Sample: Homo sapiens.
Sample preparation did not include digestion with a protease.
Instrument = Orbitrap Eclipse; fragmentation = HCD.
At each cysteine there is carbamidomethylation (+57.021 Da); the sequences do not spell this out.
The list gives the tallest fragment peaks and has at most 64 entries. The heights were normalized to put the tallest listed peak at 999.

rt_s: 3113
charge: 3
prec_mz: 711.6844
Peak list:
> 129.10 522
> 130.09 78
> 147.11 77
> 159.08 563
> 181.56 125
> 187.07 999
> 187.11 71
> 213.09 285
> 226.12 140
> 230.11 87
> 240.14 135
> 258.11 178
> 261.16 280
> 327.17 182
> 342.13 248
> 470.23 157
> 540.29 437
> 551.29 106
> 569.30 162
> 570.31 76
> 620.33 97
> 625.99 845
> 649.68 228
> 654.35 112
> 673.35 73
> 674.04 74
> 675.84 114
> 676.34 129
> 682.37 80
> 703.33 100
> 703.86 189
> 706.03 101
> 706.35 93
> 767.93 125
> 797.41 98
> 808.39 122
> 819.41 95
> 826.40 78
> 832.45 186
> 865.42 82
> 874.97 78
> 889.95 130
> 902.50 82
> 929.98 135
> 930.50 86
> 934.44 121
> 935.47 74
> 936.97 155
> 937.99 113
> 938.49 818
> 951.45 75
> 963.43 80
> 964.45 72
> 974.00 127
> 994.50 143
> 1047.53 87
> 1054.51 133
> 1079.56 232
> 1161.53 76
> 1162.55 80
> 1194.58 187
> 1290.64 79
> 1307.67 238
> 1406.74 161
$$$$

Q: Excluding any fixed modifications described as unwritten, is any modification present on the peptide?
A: No, nothing to report.

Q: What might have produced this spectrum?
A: DAAPDEKVLDSGFREIENK
Match confidence: high, 99%

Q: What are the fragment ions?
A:
y1+: 147.11
y2+: 261.16
y9+: 1079.56
y9++: 540.29
y10+: 1194.58
y11+: 1307.67
y11++: 654.35
y12+: 1406.74
y12++: 703.86
y13++: 767.93
y14++: 832.45
y15++: 889.95
y16++: 938.49
y16+++: 625.99
y17++: 974.00
y17+++: 649.68
y18+++: 673.35
b2+: 187.07
b3+: 258.11
b8+: 826.40
b10+: 1054.51
b17++: 936.97
y1-H2O+: 129.10
y1-NH3+: 130.09
y11-NH3+: 1290.64
y16-NH3++: 929.98
b8-H2O+: 808.39
a2+: 159.08
a3+: 230.11
p-NH3+++: 706.03
internal PD: 213.09
internal AAP: 240.14
internal PDE: 342.13
internal PDEK: 470.23
internal PDEKV: 569.30